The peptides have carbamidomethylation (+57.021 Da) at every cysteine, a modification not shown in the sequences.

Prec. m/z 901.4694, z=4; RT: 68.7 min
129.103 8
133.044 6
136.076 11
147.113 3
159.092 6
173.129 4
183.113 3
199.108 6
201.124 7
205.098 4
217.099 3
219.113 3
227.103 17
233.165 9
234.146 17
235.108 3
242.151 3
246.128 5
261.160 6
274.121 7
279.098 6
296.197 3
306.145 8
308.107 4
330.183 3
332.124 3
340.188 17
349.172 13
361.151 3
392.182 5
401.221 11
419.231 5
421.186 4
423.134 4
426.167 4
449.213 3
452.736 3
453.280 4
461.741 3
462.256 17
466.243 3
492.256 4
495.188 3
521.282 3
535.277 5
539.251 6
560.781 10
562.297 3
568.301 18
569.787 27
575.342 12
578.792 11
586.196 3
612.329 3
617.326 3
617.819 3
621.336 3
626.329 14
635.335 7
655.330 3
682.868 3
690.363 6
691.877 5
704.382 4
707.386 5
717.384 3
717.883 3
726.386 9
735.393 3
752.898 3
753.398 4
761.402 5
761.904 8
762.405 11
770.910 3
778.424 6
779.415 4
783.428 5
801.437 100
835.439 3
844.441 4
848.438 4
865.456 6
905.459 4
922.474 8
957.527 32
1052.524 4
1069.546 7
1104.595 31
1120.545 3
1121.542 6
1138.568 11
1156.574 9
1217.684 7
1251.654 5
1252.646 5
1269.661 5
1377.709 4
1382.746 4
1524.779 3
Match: QLSHLQASGFSLLSAFIYDFCIFGVPEILN[+0.9840]SK
ID confidence: 0.90
Other candidates: none
Modifications: deamidation on N30
Molecular formula: C168H252N38O48S
Mass error: +8.8 ppm
Explained intensity: 88%
Protein: Lengsin (LGSN, Q5TDP6)
Neutral mass: 3601.848 Da
Residues the ladder does not order: Q1-L2, S3-H4, L5-Q6, I17-D19, G24-V25
Explained peaks:
147.113  y1
234.146  y2
349.172  y3
462.256  y4
575.342  y5
704.382  y6
801.437  y7
401.221  y7²⁺
957.527  y9
1104.595  y10
1217.684  y11
1377.709  y12
1524.779  y13
242.151  b2
466.243  b4
707.386  b6
778.424  b7
865.456  b8
922.474  b9
461.741  b9²⁺
1069.546  b10
535.277  b10²⁺
1156.574  b11
578.792  b11²⁺
1269.661  b12
635.335  b12²⁺
1382.746  b13
691.877  b13²⁺
735.393  b14²⁺
770.910  b15²⁺
844.441  b16²⁺
129.103  y1-H2O
783.428  y7-H2O
449.213  b4-NH3
562.297  b5-NH3
690.363  b6-NH3
761.402  b7-NH3
452.736  b9-H2O²⁺
1052.524  b10-NH3
1138.568  b11-H2O
569.787  b11-H2O²⁺
1251.654  b12-H2O
1252.646  b12-NH3
626.329  b12-H2O²⁺
682.868  b13-H2O²⁺
726.386  b14-H2O²⁺
761.904  b15-H2O²⁺
762.405  b15-NH3²⁺
835.439  b16-H2O²⁺
173.129  int LS-CO
183.113  int LS-H2O
199.108  int PE-CO
201.124  int LS
205.098  int GF
217.099  int FS-H2O
219.113  int AF
227.103  int PE
233.165  int FI-CO
235.108  int FS
246.128  int CI-CO
261.160  int FI
274.121  int CI
279.098  int YD
306.145  int SAF
308.107  int FC
340.188  int PEI
392.182  int IYD
419.231  int LSAF
423.134  int DFC
426.167  int YDF
539.251  int FIYD
568.301  int PEILN[+0.9840]
586.196  int YDFC
655.330  int PEILN[+0.9840]S
133.044  immonium C(cam)
136.076  immonium Y

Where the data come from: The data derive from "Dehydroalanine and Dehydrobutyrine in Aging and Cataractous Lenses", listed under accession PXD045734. Taxon: Homo sapiens. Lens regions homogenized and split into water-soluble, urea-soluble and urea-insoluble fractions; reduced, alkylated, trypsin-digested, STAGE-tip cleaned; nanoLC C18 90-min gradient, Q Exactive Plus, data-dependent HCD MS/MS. enzyme=trypsin. Fragmented by HCD.